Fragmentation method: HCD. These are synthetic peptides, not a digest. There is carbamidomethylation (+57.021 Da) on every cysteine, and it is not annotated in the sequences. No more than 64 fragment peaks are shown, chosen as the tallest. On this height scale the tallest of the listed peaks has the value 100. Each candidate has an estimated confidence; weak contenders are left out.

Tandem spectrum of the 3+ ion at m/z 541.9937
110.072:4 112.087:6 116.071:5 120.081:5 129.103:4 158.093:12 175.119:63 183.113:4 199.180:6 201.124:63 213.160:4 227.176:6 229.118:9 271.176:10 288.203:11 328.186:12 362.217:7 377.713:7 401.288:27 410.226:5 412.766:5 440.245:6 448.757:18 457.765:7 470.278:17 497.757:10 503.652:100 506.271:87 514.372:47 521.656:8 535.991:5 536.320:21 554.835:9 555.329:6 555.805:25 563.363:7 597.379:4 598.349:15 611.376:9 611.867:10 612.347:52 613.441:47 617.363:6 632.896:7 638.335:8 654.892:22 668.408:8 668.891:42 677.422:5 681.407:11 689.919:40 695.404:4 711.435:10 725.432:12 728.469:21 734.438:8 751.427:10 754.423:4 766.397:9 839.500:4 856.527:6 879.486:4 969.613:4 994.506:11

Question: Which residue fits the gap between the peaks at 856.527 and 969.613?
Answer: The gap is 113.086, which matches leucine or isoleucine (L/I), residue mass 113.084.

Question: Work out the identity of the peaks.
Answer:
ion	m/z
Imm-R-17	112.087
y1-17	158.093
y1	175.119
internal LL-28	199.180
a2	201.124
internal VL	213.160
internal LL	227.176
b2	229.118
y2-17	271.176
y2	288.203
b5^2+	328.186
y3	401.288
b7-17^2+	440.245
b7^2+	448.757
b8-17^2+	497.757
y12^3+	503.652
b8^2+	506.271
y4	514.372
p-18^3+	535.991
p-17^3+	536.320
b9^2+	555.805
y9^2+	563.363
b10^2+	612.347
y5	613.441
y10-17^2+	632.896
b5-17	638.335
b11^2+	668.891
y11-17^2+	689.919
y6-17	711.435
b12^2+	725.432
y6	728.469
b6-17	751.427
y7-17	839.500
y7	856.527
b7-17	879.486
y8	969.613
b8-17	994.506

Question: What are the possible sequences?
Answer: DLNRRLQDVLLLR
Posterior probability: 99%